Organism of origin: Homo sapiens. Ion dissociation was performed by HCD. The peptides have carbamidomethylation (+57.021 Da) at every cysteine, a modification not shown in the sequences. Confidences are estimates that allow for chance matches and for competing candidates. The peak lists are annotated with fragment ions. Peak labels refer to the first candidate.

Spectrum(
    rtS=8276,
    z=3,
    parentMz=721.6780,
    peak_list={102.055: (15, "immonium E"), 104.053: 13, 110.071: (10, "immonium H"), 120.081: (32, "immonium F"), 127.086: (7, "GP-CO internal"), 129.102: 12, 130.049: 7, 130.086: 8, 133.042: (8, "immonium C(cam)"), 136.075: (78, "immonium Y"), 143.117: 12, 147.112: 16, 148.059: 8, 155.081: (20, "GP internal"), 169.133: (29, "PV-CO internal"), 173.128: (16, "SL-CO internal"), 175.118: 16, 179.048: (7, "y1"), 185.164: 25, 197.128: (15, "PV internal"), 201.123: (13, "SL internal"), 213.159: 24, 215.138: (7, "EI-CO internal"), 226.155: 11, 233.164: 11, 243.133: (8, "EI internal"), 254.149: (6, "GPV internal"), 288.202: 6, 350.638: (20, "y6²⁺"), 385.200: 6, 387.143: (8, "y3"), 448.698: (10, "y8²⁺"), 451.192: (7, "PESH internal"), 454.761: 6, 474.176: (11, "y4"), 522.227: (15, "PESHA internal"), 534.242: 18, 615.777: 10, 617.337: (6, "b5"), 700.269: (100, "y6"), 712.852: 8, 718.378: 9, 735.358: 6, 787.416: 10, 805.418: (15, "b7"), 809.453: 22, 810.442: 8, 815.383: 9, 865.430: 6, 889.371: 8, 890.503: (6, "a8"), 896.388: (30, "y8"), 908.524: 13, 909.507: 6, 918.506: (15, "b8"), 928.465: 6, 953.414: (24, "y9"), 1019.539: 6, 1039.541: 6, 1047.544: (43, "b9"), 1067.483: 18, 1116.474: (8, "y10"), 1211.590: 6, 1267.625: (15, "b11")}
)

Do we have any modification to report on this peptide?
No, there is none to report.

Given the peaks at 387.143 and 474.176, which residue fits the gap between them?
The gap amounts to 87.033; the matching residue is serine (S) at residue mass 87.032.

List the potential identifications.
1) AREIFTSLEYGPVPESHAC, 99%

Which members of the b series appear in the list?
b5, b7, b8, b9 and b11.

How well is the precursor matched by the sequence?
Error +0.9 ppm vs. calculated m/z 721.6774.

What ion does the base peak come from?
The m/z 700.269 peak is y6, meaning the last 6 residues (PESHAC), charge 1+.